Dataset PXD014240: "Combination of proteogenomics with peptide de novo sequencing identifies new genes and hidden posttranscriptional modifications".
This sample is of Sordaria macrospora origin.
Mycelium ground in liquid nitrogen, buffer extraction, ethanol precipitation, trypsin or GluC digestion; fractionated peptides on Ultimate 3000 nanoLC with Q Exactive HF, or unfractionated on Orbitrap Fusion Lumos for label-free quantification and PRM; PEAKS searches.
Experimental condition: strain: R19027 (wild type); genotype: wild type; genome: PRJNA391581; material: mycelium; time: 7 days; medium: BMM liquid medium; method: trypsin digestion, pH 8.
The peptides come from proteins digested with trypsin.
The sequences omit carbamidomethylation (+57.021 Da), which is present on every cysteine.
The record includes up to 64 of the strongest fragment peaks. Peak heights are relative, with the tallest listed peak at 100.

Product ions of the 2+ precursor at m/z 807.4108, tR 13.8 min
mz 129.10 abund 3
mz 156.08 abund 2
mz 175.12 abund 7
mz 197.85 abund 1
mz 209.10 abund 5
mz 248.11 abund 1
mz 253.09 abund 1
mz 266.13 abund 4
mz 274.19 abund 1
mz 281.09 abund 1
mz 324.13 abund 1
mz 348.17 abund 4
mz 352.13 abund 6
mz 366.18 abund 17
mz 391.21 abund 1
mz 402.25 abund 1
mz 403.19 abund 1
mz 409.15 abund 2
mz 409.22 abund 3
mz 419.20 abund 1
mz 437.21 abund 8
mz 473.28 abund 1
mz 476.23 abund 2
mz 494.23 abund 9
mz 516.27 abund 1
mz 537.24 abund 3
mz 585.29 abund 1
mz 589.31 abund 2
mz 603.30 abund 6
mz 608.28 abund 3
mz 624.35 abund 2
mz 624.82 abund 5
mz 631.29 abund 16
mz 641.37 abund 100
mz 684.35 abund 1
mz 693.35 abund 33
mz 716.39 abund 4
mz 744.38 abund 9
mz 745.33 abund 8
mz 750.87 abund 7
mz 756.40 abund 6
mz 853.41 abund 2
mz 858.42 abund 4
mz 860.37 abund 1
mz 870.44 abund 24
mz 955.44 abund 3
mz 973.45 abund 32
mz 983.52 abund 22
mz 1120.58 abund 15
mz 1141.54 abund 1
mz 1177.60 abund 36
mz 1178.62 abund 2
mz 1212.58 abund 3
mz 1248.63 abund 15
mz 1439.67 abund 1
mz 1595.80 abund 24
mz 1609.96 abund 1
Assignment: IDHAGHINDPAAQVR
Estimated probability: 0.99
Bonds covered: 13 of 14; Residues whose order the peaks leave open: P10-A11
Fragment ions: 641.37 is y6, 1177.60 is y11, 693.35 is y13^2, 973.45 is b9, 870.44 is y8, 983.52 is y9, 366.18 is b3, 631.29 is b6, 1248.63 is y12, 1120.58 is y10, 744.38 is b7, 494.23 is b5, 437.21 is b4, 175.12 is y1, 750.87 is y14^2, 603.30 is a6, 756.40 is y7, 209.10 is internal-HA, 624.82 is y12^2, 858.42 is b8, 266.13 is internal-HAG, 716.39 is a7, 348.17 is b3-H2O, 1212.58 is b12, 955.44 is b9-H2O, 409.22 is a4, 624.35 is y6-NH3, 589.31 is y11^2, 853.41 is y8-NH3, 476.23 is b5-H2O, 402.25 is y3, 274.19 is y2, 419.20 is b4-H2O, 684.35 is y13-H2O^2, 473.28 is y4, 253.09 is internal-DH, 324.13 is internal-DHA, 1141.54 is b11, 403.19 is internal-HAGH